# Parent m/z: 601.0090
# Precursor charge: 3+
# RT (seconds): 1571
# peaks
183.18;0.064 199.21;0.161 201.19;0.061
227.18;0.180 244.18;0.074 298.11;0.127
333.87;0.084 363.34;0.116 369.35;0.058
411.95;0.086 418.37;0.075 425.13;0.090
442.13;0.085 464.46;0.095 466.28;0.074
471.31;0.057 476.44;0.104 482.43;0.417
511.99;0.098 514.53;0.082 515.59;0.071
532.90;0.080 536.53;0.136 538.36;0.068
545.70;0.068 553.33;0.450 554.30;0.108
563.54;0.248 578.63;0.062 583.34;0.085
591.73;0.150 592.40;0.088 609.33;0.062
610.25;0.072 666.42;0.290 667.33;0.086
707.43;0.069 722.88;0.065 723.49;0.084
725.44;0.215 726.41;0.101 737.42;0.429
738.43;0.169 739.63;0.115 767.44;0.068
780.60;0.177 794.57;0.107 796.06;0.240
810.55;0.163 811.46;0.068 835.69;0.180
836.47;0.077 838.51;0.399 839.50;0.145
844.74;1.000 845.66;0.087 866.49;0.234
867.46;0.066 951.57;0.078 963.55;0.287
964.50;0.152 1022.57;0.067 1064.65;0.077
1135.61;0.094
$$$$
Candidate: IPIRWTAPEAISYRK
Reliability: almost certain, 99%
Competing matches: none in contention
Modifications: none; Elemental formula: C84H133N23O21; Theoretical neutral mass: 1800.0046 Da; Matched intensity: 56%; Bond coverage: 8 of 14; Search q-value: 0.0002; Neutral mass: 1800.005 Da; Residues whose order the peaks leave open: I3-T6, A10-I11, Y13-K15
Peak identities: 466.28 (y3+) | 553.33 (y4+) | 737.42 (y6+) | 369.35 (y6++) | 866.49 (y7+) | 963.55 (y8+) | 482.43 (y8++) | 796.06 (y13++) | 844.74 (y14++) | 563.54 (y14+++) | 767.44 (b6+) | 838.51 (b7+) | 1064.65 (b9+) | 532.90 (b9++) | 183.18 (a2+) | 333.87 (b5++ or y5++) | 666.42 (y5+ or b5+) | 1135.61 (y10+ or b10+) | 554.30 (y4+ isotope) | 738.43 (y6+ isotope) | 839.50 (b7+ isotope) | 867.46 (y7+ isotope) | 964.50 (y8+ isotope)

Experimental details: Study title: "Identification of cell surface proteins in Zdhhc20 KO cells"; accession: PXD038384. Sample origin: Mus musculus. Recorded for this sample: material: pancreatic cancer cells; genotype: wild type (parental); extract: cell surface biotinylation enrichment. Digested with trypsin. The measurements used Orbitrap Fusion Lumos as the mass spectrometer and HCD for fragmentation. Low-resolution MS/MS; allow 0.5 m/z on fragment masses.